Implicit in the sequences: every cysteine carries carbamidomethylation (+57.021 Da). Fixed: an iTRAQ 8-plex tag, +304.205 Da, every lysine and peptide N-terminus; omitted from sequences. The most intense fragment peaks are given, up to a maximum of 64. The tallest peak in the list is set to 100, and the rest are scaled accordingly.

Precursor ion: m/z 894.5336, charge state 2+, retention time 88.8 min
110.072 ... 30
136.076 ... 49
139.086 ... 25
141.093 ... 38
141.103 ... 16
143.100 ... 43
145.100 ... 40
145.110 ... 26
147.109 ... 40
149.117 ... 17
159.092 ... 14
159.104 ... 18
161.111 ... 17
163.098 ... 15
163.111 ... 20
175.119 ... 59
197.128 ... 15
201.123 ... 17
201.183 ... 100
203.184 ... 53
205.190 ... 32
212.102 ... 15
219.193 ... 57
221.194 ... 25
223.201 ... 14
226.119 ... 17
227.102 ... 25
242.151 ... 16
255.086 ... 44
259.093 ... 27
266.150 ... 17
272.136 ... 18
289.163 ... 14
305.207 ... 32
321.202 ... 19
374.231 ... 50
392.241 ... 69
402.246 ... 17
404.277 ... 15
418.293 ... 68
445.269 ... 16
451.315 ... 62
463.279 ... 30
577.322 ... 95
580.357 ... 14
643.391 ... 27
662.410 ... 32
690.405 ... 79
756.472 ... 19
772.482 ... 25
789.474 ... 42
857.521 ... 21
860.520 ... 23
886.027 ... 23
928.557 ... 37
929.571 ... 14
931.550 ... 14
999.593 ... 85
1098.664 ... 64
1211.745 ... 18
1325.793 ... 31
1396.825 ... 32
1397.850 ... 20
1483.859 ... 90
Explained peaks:
y1 +R: 175.12
y2 +N: 289.16
y3 +L: 402.25
y6 +GAI: 643.39
y7 +L: 756.47
y8 +T: 857.52
y9 +A: 928.56
y10 +A: 999.59
y11 +V: 1098.66
y12 +L: 1211.75
y13 +N: 1325.79
y14 +A: 1396.83
b1 +S: 392.24
b2 +A: 463.28
b3 +N: 577.32
b4 +L: 690.41
b5 +V: 789.47
b6 +A: 860.52
b7 +A: 931.55
y2-NH3: 272.14
b2-H2O: 445.27
a4: 662.41
parent-NH3²⁺: 886.03
internal-VAA: 242.15
Candidate peptides:
  SANLVAATLGAILNR [0.99]
Molecular formula: C71[13C]7H138N23[15N]O23
Explained intensity: 41%
Bond coverage: 12 of 14
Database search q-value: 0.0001
Neutral mass: 1787.053 Da
Residues whose order the peaks leave open: G10-I12

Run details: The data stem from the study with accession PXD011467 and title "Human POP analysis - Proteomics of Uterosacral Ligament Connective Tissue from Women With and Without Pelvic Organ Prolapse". The sample is from Homo sapiens. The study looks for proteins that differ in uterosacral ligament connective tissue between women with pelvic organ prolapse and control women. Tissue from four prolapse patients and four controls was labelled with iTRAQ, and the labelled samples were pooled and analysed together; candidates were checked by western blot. Tissue ground in liquid nitrogen, extracted in SDS/DTT/Tris buffer at 95 °C with sonication, tryptic digestion, iTRAQ labelling, LC-MS/MS on a Q Exactive. Sample details: material: uterosacral ligament connective tissue. Digestion enzyme: trypsin. For these measurements the instrument was Q Exactive.